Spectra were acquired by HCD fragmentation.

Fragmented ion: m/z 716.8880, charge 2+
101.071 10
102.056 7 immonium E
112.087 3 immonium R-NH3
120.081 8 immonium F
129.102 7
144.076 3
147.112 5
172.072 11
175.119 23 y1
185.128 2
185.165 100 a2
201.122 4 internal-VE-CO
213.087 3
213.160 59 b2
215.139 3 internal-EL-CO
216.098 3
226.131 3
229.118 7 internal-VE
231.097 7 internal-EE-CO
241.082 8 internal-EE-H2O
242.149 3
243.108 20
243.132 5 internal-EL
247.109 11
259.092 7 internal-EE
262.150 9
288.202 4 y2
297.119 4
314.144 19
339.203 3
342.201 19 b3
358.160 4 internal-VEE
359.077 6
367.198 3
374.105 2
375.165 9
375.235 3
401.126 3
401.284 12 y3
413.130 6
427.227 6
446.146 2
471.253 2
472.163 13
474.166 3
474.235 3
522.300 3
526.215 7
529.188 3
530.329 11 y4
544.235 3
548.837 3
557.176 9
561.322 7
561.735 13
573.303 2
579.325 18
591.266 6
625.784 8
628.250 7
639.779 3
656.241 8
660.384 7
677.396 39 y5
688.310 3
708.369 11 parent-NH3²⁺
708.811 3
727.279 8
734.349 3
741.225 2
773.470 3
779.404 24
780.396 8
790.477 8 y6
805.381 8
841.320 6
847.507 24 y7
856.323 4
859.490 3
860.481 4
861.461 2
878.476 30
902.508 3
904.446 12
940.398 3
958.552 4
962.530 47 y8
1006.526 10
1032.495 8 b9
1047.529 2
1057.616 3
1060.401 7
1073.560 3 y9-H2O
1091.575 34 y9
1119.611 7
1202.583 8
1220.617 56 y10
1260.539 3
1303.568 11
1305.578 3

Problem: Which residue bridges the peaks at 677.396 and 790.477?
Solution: gap=113.081; residue=leucine or isoleucine (L/I); residue mass=113.084

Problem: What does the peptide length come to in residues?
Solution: It contains 12 residues.

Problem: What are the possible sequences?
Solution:
1. LVEEN[Deamidated]GIFELLR (confidence 0.99)

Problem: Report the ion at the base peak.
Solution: The signal at m/z 185.165 is annotated a2: the first 2 residues (LV), charge 1+, minus CO.